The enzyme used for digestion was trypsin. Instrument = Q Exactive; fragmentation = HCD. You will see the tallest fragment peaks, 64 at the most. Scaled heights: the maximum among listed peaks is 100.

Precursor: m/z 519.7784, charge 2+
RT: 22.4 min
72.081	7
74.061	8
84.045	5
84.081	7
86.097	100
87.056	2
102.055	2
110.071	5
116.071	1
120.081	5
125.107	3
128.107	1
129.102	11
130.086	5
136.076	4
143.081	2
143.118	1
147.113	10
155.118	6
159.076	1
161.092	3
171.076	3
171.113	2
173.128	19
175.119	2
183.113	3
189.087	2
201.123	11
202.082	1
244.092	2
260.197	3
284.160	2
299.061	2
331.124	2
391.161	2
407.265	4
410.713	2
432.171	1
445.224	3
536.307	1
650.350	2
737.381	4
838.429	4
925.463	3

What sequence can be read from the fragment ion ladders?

With a charge of 2+, the precursor at m/z 519.7784 amounts to 1037.542 Da as a neutral molecule.

y series | from C-terminus | start H2O + H+ (19.018):
y1 147.113: +128.095 = K
y2 260.197: +113.084 = L/I
y3 407.265: +147.068 = F
y4 536.307: +129.042 = E
y5 650.350: +114.043 = N
y6 737.381: +87.031 = S
y7 838.429: +101.048 = T
y8 925.463: +87.034 = S
Remaining mass between the last y ion and MH+: 113.09 = L/I

The matching peptide is LSTSNEFLK; 1037.539 Da is its calculated mass. The steps do not tell L from I, so the letters chosen there are not shown by the ladders.

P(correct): 0.99
Peak identities: y1 +K at 147.113 | y2 +L at 260.197 | y3 +F at 407.265 | y4 +E at 536.307 | y5 +N at 650.350 | y6 +S at 737.381 | y7 +T at 838.429 | y8 +S at 925.463 | b2 +LS at 201.123 | y1-H2O at 129.102 | y1-NH3 at 130.086 | y7-H2O++ at 410.713 | b2-H2O at 183.113 | b3-H2O at 284.160 | a2 at 173.128 | int. ST-CO at 161.092 | int. ST-H2O at 171.076 | int. ST at 189.087 | int. SN at 202.082 | int. NE at 244.092 | int. SNE at 331.124 | int. NEF at 391.161 | int. TSNE at 432.171 | immonium T at 74.061 | immonium E-H2O at 84.045 | immonium K-NH3 at 84.081 | immonium L/I at 86.097 | immonium N at 87.056 | immonium E at 102.055 | immonium F at 120.081